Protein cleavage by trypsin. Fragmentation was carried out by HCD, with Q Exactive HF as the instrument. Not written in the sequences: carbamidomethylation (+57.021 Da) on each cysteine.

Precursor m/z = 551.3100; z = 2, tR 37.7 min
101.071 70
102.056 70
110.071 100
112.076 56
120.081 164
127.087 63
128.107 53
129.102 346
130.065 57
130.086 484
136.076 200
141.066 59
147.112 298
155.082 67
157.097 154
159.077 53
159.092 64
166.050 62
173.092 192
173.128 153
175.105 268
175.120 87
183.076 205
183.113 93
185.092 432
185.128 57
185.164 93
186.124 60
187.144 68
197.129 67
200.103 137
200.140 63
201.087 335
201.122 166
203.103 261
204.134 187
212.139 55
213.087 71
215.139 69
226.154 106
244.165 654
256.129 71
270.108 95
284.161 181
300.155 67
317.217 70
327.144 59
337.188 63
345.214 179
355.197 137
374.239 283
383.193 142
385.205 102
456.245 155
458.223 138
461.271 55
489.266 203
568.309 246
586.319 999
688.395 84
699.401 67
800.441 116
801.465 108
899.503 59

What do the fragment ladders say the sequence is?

Precursor m/z 551.3100 at 2+ works out to 1100.605 Da neutral mass.

The y-ion series, read from the C-terminus, with a start of 19.018 (water plus a proton):
y1 147.112: +128.094 = K
y2 204.134: +57.022 = G
y3 317.217: +113.083 = L/I
y4 374.239: +57.022 = G
y5 489.266: +115.027 = tentatively D
y6 586.319: +97.053 = P
y7 699.401: +113.082 = L/I
Intact peptide (MH+) less the final y ion: 402.21 = a gap, left open

So far the sequence reads [gap 402.21]LP[gap 115.027]GLGK, with masses in place of the unread parts. L is written for L/I.

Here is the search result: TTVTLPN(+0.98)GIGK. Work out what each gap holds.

402.21 = TTVT (calculated 402.211)
115.027 = N(+0.98) (calculated 115.027)
Its calculated mass is 1100.608 Da, and the precursor gives 1100.605.

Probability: 0.99
Matched peaks: {"y1": 147.112, "y2": 204.134, "y3": 317.217, "y4": 374.239, "y5": 489.266, "y6": 586.319, "y7": 699.401, "b2": 203.103, "y1-H2O": 129.102, "y1-NH3": 130.086, "y2-H2O": 186.124, "b2-H2O": 185.092, "b3-H2O": 284.161, "b4-H2O": 385.205, "a2": 175.105, "TV-CO internal": 173.128, "TV-H2O internal": 183.113, "TL-CO internal": 187.144, "TL-H2O internal": 197.129, "TV internal": 201.122, "PN(+0.98) internal": 213.087, "TL internal": 215.139, "PN(+0.98)G internal": 270.108, "LPN(+0.98)G internal": 383.193}